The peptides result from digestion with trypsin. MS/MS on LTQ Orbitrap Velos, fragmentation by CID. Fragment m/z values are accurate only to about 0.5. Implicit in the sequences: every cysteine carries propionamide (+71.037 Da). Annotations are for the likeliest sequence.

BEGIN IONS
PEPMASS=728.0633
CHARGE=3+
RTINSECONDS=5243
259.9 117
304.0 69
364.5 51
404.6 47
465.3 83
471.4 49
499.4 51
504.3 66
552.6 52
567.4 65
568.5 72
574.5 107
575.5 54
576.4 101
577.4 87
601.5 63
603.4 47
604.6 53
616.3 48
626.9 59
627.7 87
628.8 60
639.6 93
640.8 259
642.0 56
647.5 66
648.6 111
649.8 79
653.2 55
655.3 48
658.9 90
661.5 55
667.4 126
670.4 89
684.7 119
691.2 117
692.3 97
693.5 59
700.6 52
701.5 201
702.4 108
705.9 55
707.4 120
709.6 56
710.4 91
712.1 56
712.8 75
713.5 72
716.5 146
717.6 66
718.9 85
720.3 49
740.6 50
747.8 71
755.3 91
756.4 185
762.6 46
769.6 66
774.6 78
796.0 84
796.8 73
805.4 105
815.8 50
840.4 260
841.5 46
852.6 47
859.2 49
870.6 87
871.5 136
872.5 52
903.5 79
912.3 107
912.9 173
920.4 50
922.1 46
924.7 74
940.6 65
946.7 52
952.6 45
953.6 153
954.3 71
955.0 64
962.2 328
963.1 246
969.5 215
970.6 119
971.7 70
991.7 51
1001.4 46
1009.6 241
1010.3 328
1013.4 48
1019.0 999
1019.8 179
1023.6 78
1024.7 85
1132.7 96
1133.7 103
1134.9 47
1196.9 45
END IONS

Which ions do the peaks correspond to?
m/z 1019.0: b19++
m/z 962.2: b18++
m/z 840.4: b8
m/z 640.8: b12++
m/z 1009.6: b19-H2O++
m/z 756.4: y7-H2O
m/z 912.9: b17++
m/z 259.9: y2
m/z 574.5: y5
m/z 805.4: b15++
m/z 576.4: b11++
m/z 1132.7: y10
m/z 755.3: b14++
m/z 796.0: b15-H2O++
m/z 575.5: y5 isotope
m/z 655.3: y6-H2O
m/z 841.5: b8 isotope

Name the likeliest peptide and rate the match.
VALRGEDVPLTEQTVSQVLQ, high, 99%

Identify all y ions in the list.
y2, y5 and y10.

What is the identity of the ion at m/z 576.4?
The signal at m/z 576.4 is annotated b11++: the first 11 residues (VALRGEDVPLT), charge 2+.

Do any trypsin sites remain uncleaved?
Yes, 1; the enzyme did not cut after R4.